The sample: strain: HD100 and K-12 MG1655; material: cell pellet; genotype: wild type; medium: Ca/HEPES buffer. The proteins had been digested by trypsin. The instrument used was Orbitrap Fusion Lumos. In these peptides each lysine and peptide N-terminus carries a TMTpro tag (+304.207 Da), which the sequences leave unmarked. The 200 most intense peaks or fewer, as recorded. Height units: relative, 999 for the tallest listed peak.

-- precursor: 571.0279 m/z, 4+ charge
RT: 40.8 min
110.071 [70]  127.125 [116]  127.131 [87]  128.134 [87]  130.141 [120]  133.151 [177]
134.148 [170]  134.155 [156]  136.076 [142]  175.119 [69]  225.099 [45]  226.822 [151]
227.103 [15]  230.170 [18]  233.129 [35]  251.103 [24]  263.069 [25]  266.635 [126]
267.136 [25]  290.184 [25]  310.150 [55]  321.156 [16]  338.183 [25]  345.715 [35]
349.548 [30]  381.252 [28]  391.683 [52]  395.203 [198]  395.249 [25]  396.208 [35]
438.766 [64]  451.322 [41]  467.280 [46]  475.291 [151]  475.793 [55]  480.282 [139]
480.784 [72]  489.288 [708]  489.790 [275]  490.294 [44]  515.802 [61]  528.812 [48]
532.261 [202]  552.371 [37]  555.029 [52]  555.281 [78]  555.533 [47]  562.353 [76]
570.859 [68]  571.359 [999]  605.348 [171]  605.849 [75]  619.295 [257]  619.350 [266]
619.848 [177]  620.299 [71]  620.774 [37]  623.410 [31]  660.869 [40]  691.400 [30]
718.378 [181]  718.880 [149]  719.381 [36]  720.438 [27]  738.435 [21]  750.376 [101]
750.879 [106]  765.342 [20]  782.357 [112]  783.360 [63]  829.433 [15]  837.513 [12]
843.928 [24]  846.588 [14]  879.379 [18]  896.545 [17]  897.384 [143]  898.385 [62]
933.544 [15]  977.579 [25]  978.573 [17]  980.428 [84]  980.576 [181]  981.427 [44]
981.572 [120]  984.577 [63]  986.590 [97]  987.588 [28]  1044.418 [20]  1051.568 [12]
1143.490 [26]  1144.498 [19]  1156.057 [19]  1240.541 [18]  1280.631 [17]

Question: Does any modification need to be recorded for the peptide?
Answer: Yes. What should be reported: oxidation on M9.

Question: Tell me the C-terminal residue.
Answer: Arginine, written R.

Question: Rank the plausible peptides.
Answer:
* RTQVSTPYM[Oxidation]DYSHGYR (prob. 99%)

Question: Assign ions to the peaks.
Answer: y1 +R = 175.119 | y2 +Y = 338.183 | y3 +G = 395.203 | y4 +H = 532.261 | y4++ = 266.635 | y5 +S = 619.295 | y5++ = 310.150 | y6 +Y = 782.357 | y6++ = 391.683 | y7 +D = 897.384 | y8 +M[Oxidation] = 1044.418 | b3++ +RTQ = 345.715 | b4++ +V = 395.249 | b5++ +S = 438.766 | b6 +T = 977.579 | b6++ = 489.288 | b8++ +PY = 619.350 | b10++ +M[Oxidation]D = 750.376 | y2-NH3 = 321.156 | y7-H2O = 879.379 | y9-CH4SO = 1143.490 | y10-CH4SO = 1240.541 | b6-H2O++ = 480.282 | b7-H2O++ = 528.812 | precursor-CH4SO++++ = 555.029 | internal-SH = 225.099 | internal-YS = 251.103 | internal-M[Oxidation]D = 263.069 | H immonium = 110.071 | Y immonium = 136.076 | tag reporter = 127.125 | tag reporter = 127.131 | tag reporter = 128.134 | tag reporter = 130.141 | tag reporter = 133.151 | tag reporter = 134.148 | tag reporter = 134.155 | y4++ isotope = 267.136 | y3 isotope = 396.208 | b6-H2O++ isotope = 480.784 | b6++ isotope = 489.790 | b6++ 2nd isotope = 490.294 | precursor-CH4SO++++ isotope = 555.281 | precursor-CH4SO++++ 2nd isotope = 555.533 | b8++ isotope = 619.848 | y5 isotope = 620.299 | b10++ isotope = 750.879 | y6 isotope = 783.360 | y7 isotope = 898.385 | y9-CH4SO isotope = 1144.498